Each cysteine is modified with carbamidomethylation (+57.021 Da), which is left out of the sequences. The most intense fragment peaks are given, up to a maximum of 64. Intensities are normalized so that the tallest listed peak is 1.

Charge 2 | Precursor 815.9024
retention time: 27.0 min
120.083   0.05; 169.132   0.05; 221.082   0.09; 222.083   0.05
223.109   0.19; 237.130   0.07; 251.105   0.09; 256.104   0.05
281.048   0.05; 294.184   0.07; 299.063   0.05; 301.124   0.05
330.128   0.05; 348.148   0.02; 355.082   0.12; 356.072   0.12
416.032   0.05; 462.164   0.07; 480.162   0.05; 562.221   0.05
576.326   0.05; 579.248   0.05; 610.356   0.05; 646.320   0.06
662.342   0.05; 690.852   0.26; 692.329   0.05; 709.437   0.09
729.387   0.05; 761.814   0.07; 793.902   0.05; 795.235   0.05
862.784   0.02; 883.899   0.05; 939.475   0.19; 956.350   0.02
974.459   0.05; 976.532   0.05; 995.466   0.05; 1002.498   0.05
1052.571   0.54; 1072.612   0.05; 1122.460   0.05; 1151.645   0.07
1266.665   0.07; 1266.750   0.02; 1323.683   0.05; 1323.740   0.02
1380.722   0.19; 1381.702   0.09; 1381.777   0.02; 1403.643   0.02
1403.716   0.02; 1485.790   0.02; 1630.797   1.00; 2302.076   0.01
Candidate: SYGGDVIDDVTSKFK
How sure: high
Alternatives: none found
Explained intensity: 44% | Bond coverage: 9 of 14 | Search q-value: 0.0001 | Residues whose order the peaks leave open: S1-Y2, T11-K13, F14-K15
Fragment matches:
  294.184 y2
  610.356 y5
  709.437 y6
  939.475 y8
  1052.571 y9
  1151.645 y10
  576.326 y10^2
  1266.665 y11
  1323.683 y12
  662.342 y12^2
  1380.722 y13
  690.852 y13^2
  251.105 b2
  579.248 b6
  692.329 b7
  462.164 b5-18
  223.109 a2
  120.083 Imm-F

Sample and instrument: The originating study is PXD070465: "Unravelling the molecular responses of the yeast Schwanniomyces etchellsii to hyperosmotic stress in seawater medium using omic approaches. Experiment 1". Sample conditions: organism: Schwanniomyces etchellsii; strain: CECT 11406; material: yeast cells. The proteins had been digested by trypsin. The mass spectrometer was TripleTOF 6600+.